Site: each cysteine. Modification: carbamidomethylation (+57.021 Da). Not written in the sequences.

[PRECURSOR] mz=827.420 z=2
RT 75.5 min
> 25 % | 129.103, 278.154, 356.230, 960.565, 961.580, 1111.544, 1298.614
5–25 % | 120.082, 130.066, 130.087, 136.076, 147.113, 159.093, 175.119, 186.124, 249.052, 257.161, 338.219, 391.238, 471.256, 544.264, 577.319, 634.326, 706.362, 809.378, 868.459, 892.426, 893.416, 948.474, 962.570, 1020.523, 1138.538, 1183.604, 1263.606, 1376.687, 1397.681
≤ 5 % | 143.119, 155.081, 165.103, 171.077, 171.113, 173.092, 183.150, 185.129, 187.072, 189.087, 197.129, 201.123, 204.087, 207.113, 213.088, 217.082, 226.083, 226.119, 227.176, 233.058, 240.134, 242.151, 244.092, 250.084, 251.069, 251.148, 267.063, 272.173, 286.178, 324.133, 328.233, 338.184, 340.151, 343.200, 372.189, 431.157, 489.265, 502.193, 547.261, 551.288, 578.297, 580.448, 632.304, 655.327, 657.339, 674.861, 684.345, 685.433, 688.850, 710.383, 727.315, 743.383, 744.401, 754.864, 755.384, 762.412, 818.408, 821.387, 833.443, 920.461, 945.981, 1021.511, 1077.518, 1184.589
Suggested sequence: AGKVDYKADEWLMK 0.99
Mods: none
Backbone bonds with an ion: 11 of 13
Neutral mass: 1652.825 Da
Stretches of unproven order: A1-K3
Interpreted peaks: y1 (147.11), y2 (278.15), y3 (391.24), y4 (577.32), y5 (706.36), y6 (821.39), y7 (892.43), y8 (1020.52), y10 (1298.61), y11 (1397.68), b3 (257.16), b4 (356.23), b5 (471.26), b6 (634.33), b7 (762.41), b8 (833.44), b9 (948.47), b10 (1077.52), b11 (1263.61), b11(2+) (632.30), b12 (1376.69), b12(2+) (688.85), y1-H2O (129.10), y1-NH3 (130.09), b3-NH3 (240.13), b4-H2O (338.22), b7-H2O (744.40), a4 (328.23), prec-H2O(2+) (818.41), int GK (186.12), int AD (187.07), int KVD (343.20), int DEW (431.16), int ADEW (502.19), Y immonium (136.08), W immonium (159.09)

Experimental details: Source species: Homo sapiens. Conditions of this sample: material: colon mucosa biopsy (sigmoid); clinical group: ulcerative colitis (non-inflamed tissue); method: nanoLC C18, Q Exactive Plus, positive DDA, label-free. The experiment used HCD for fragmentation.